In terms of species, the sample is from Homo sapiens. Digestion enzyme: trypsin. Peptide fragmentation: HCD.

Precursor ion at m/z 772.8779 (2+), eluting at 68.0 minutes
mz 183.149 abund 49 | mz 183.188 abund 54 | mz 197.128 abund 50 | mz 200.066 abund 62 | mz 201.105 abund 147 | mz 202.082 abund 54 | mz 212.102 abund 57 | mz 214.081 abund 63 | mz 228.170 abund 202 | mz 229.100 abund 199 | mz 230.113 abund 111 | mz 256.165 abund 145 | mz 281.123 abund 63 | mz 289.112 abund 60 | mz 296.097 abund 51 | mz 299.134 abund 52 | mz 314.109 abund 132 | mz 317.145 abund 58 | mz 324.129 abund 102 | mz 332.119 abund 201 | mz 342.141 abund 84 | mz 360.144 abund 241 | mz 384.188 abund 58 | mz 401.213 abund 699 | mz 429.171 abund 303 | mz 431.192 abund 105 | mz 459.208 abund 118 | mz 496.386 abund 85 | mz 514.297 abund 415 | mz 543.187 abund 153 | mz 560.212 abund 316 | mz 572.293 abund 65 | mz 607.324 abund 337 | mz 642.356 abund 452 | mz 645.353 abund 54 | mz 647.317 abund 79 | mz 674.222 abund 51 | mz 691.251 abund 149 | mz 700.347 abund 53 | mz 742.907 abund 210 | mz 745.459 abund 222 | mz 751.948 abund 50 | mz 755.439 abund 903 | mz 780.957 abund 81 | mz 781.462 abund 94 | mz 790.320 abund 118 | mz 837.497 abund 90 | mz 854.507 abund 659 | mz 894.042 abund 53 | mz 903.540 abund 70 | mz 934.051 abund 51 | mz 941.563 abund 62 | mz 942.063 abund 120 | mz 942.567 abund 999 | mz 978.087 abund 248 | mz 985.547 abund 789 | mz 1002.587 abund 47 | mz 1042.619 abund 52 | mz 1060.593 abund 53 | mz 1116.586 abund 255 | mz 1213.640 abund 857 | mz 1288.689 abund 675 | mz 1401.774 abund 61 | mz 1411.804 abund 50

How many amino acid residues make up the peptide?
Length: 13 residues.

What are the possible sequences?
(carb)-SSNPMMVLQLPER - 0.99

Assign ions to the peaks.
200.066: b2-H2O+, 201.105: internal PM-CO, 202.082: internal SN, 212.102: internal NP, 229.100: internal PM, 281.123: internal SNP-H2O, 299.134: internal SNP, 314.109: b3-H2O+, 332.119: b3+, 384.188: y3-NH3+, 401.213: y3+, 429.171: b4+, 459.208: internal PMMV, 514.297: y4+, 543.187: b5-NH3+, 560.212: b5+, 572.293: internal PMMVL, 607.324: y10++, 642.356: y5+, 674.222: b6-NH3+, 691.251: b6+, 700.347: internal PMMVLQ, 755.439: y6+, 790.320: b7+, 854.507: y7+, 985.547: y8+, 1116.586: y9+, 1213.640: y10+

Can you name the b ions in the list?
b3, b4, b5, b6 and b7.

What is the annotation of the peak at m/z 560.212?
m/z: 560.212 | Ion: b5+ | Description: the first 5 residues (SSNPM), charge 1+